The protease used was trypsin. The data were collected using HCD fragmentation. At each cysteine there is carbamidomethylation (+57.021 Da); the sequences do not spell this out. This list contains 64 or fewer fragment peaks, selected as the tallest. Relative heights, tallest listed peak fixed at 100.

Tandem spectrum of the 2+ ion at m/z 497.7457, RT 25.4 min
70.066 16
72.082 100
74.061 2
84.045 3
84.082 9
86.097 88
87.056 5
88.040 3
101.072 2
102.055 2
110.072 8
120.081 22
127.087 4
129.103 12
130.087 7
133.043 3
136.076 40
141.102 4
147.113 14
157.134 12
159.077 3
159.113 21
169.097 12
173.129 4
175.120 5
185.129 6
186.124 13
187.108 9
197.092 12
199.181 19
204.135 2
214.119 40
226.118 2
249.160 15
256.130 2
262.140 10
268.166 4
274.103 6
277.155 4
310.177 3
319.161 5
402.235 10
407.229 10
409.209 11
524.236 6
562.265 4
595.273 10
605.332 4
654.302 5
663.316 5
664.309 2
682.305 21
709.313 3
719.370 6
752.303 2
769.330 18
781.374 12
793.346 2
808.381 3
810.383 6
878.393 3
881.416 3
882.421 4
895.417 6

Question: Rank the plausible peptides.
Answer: VNVSADFDK
Posterior probability: 99%

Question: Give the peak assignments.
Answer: {"y1": 147.113, "y2": 262.140, "y3": 409.209, "y4": 524.236, "y5": 595.273, "y6": 682.305, "y7": 781.374, "y8": 895.417, "b2": 214.119, "y1-H2O": 129.103, "y1-NH3": 130.087, "y8-NH3": 878.393, "b2-NH3": 197.092, "a2": 186.124, "int SA": 159.077, "int VS-CO": 159.113, "int VS-H2O": 169.097, "int VS": 187.108, "int SAD": 274.103, "imm. V": 72.082, "imm. K-NH3": 84.082, "imm. N": 87.056, "imm. D": 88.040, "imm. F": 120.081}

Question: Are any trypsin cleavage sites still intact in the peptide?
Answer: None present.

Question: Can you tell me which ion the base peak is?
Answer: The signal at m/z 72.082 corresponds to imm. V, namely the immonium ion of valine.

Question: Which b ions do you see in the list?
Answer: b2.

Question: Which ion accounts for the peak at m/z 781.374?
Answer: It is y7 at m/z 781.374: the last 7 residues (VSADFDK), charge 1+.